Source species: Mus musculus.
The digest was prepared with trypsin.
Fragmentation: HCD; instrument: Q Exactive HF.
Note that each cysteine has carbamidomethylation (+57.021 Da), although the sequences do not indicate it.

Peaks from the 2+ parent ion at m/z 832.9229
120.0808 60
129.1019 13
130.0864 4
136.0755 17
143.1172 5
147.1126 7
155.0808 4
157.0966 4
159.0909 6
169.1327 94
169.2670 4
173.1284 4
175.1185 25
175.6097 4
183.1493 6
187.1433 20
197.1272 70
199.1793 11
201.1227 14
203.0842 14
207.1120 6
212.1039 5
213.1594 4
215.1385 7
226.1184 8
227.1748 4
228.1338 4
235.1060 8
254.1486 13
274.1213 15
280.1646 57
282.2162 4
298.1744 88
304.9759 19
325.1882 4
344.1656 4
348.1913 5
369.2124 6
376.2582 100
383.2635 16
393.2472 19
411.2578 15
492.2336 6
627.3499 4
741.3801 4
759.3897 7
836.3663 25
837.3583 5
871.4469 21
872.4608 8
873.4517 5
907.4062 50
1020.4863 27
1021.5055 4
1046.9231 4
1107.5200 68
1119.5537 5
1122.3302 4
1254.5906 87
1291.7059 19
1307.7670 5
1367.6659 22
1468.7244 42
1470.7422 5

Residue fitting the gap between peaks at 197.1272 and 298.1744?
The gap is 101.0472, which matches threonine (T), residue mass 101.0477.

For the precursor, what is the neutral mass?
1663.831 Da = 2 × (m/z − 1.00728).

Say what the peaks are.
120.0808 is immonium F | 159.0909 is immonium W | 169.1327 is a2 | 173.1284 is VT-CO internal | 175.1185 is y1 | 187.1433 is TI-CO internal | 197.1272 is b2 | 201.1227 is VT internal | 207.1120 is FS-CO internal | 215.1385 is TI internal | 235.1060 is FS internal | 280.1646 is b3-H2O | 298.1744 is b3 | 344.1656 is y2-NH3 | 348.1913 is IFS internal | 383.2635 is a4 | 393.2472 is b4-H2O | 411.2578 is b4 | 492.2336 is y3 | 627.3499 is b6-H2O | 836.3663 is y6 | 907.4062 is y7 | 1020.4863 is y8 | 1107.5200 is y9 | 1254.5906 is y10 | 1367.6659 is y11 | 1468.7244 is y12

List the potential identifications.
{"PVTIFSLATNEMWR": 0.99}

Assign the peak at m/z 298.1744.
The m/z 298.1744 peak is b3, meaning the first 3 residues (PVT), charge 1+.